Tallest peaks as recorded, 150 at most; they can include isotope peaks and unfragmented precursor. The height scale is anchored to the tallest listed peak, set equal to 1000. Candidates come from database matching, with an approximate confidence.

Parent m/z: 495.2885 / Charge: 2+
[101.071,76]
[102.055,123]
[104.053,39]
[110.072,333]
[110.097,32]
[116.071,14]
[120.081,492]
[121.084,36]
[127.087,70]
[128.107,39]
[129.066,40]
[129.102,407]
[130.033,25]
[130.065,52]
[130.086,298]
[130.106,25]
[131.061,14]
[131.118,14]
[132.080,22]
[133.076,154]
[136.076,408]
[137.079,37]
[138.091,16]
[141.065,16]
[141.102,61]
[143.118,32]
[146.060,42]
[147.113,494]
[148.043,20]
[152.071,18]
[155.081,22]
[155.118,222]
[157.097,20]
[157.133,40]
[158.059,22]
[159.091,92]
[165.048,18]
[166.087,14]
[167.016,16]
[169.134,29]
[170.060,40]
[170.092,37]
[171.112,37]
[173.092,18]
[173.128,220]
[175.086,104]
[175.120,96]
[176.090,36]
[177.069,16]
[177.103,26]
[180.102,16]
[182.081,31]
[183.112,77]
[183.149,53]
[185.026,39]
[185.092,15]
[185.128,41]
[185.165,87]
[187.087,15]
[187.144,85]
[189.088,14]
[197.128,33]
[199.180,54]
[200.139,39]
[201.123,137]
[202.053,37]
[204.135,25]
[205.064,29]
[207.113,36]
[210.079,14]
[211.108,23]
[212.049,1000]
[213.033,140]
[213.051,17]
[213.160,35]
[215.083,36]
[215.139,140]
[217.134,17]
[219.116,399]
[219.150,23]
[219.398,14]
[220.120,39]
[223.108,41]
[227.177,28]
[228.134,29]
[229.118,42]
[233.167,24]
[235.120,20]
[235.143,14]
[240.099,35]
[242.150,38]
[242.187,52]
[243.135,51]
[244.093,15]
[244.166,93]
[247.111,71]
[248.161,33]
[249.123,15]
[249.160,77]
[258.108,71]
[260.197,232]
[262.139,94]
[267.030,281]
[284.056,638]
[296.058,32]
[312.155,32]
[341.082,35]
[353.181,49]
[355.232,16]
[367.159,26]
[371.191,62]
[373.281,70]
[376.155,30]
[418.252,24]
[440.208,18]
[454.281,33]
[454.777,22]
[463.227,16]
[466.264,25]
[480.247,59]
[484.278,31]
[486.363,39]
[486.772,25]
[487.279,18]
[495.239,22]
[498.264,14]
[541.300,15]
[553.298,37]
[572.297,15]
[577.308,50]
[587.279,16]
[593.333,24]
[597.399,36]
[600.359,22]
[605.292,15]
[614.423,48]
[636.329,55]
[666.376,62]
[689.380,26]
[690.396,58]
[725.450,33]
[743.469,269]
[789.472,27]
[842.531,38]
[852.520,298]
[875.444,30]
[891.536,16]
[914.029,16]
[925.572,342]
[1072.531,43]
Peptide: M(ox)VEQLLLK [99%]
Modifications: oxidation on M1 | Molecular formula: C44H80N10O13S | Calculated monoisotopic mass: 988.5627 Da | Error: -0.3 ppm | Matched intensity: 26% | Cleavages seen: 7 of 7
Labelled peaks: immonium Q = 101.071, immonium E = 102.055, immonium M = 104.053, y(1)-H2O = 129.102, y(1)-NH3 = 130.086, y(1) = 147.113, b(2)-CH4SO = 183.112, a(2) = 219.116, a(2) M+1 = 220.120, y(2)-H2O = 242.187, b(2) = 247.111, y(2) = 260.197, b(3)-CH4SO = 312.155, y(3) = 373.281, b(3) = 376.155, y(4) = 486.363, prec-NH3²⁺ = 486.772, b(5)-CH4SO = 553.298, y(5)-NH3 = 597.399, y(5) = 614.423, y(6)-H2O = 725.450, y(6) = 743.469, y(7) = 842.531

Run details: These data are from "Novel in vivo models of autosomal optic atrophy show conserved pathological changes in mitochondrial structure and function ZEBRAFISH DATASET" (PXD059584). Sample from Danio rerio. Sample details: material: larval heads. The digestion used trypsin. Mass spectrometer used: Q Exactive. The software merged each recognised isotope cluster into one peak at charge 1.